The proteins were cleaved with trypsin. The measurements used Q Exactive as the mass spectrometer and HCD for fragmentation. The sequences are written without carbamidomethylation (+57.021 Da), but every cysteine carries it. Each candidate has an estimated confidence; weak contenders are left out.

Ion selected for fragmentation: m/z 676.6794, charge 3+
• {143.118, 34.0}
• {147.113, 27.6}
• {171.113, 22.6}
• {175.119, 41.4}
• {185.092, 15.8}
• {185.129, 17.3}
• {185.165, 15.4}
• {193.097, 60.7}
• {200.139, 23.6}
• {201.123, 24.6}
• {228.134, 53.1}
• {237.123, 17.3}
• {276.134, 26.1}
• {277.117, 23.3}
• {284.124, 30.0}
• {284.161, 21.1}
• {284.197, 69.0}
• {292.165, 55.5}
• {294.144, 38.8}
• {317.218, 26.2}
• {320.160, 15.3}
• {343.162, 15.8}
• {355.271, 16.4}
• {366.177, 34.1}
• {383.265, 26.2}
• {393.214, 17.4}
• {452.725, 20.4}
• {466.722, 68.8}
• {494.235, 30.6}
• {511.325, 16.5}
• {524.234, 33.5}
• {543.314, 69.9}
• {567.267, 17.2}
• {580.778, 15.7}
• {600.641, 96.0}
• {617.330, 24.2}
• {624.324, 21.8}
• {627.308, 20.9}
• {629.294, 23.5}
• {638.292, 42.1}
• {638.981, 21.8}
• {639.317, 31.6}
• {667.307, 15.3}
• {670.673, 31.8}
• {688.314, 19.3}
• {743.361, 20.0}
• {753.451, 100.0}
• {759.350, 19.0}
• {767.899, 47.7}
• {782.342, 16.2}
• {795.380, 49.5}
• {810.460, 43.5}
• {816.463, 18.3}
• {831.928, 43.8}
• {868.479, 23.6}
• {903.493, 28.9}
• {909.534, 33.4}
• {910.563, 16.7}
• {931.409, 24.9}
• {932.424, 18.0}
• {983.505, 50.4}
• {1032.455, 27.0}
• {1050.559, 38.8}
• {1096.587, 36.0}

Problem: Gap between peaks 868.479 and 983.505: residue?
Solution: The gap comes to 115.026. The residue that fits is aspartate (D), residue mass 115.027.

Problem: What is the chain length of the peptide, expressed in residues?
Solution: 19 residues long.

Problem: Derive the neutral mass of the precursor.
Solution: Take the m/z, subtract 1.00728, multiply what remains by 3, and you get 2027.016 Da.

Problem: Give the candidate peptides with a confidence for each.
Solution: {"LDHGAPGFHLDDPLPEGLK": "99%"}

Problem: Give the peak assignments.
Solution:
y1: 147.11
y3: 317.22
y5: 543.31
y7: 753.45
y8: 868.48
y9: 983.51
y10: 1096.59
y11++: 617.33
y14++: 767.90
y16++: 831.93
y17+++: 600.64
y18+++: 638.98
b3: 366.18
b5: 494.24
b8: 795.38
b9++: 466.72
b11++: 580.78
b12++: 638.29
b14++: 743.36
a2: 201.12
prec-H2O+++: 670.67
internal PEG: 284.12
y18+++ 13C: 639.32